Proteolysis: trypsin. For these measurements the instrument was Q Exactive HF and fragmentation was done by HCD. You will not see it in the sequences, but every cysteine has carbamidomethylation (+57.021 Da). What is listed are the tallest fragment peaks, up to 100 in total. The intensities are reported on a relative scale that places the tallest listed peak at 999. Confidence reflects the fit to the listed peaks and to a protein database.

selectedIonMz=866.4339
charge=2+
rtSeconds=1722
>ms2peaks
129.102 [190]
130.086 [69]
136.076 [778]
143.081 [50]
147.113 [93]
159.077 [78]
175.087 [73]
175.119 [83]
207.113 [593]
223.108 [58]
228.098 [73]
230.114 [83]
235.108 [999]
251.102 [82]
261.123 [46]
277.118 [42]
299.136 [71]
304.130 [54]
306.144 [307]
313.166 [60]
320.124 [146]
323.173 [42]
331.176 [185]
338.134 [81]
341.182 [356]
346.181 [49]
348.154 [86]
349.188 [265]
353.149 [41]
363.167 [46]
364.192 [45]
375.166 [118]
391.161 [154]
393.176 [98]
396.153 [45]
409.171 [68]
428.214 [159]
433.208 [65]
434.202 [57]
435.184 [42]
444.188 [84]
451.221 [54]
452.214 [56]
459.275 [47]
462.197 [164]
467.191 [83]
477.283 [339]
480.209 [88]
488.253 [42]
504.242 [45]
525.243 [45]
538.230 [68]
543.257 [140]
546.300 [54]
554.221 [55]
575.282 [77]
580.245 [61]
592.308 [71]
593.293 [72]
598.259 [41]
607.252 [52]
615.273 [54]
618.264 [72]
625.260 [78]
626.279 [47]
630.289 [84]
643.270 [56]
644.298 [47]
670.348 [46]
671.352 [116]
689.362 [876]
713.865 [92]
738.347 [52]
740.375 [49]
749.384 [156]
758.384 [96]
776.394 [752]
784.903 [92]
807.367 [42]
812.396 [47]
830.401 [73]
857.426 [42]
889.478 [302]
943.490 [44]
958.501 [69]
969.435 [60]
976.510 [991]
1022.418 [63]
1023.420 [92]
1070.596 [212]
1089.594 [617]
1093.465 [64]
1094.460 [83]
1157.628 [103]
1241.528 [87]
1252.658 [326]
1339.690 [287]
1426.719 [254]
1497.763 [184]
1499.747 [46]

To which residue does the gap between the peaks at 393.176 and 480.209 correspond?
The gap amounts to 87.033; the matching residue is serine (S) at residue mass 87.032.

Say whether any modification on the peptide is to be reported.
Yes, the peptide is modified: oxidation on W14.

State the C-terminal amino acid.
Lysine, i.e. K.

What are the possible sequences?
- YAASSYLSLSPDKW(+15.99)K (prob. 90%)

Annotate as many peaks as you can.
b2 at 235.108, y8 at 976.510, y5 at 689.362, imm. Y at 136.076, y6 at 776.394, y9 at 1089.594, a2 at 207.113, internal PDK at 341.182, y3 at 477.283, y10 at 1252.658, b3 at 306.144, y7 at 889.478, y11 at 1339.690, y2 at 349.188, y12 at 1426.719, y1-H2O at 129.102, y2-H2O at 331.176, y13 at 1497.763, b5-H2O at 462.197, internal SPDK at 428.214, y13^2 at 749.384, internal SSY-H2O at 320.124, internal PDKW(+15.99) at 543.257, b4-H2O at 375.166, y5-H2O at 671.352, b4 at 393.176, y6-H2O at 758.384, y1 at 147.113, y12^2 at 713.865, y14^2 at 784.903, b5 at 480.209, internal AAS at 230.114, internal SY at 251.102, internal SSY at 338.134, b6-H2O at 625.260, internal AS at 159.077, y4-NH3 at 575.282, y4 at 592.308, y8-H2O at 958.501, y1-NH3 at 130.086, internal ASSY at 409.171, internal SY-CO at 223.108, a5 at 452.214, b6 at 643.270, a6 at 615.273, internal SSYL at 451.221, b7-H2O at 738.347, internal AA at 143.081, y13-H2O^2 at 740.375, y3-H2O at 459.275, y11^2 at 670.348, prec-H2O^2 at 857.426

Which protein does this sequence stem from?
Ig-like domain-containing protein (A0A452QA21, Ursus americanus), residues 75 to 89 (other genes whose proteins hold it: 6).

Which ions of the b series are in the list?
b2, b3, b4, b5 and b6.

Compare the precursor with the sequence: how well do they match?
A theoretical m/z of 866.4331 puts the error at +1.0 ppm.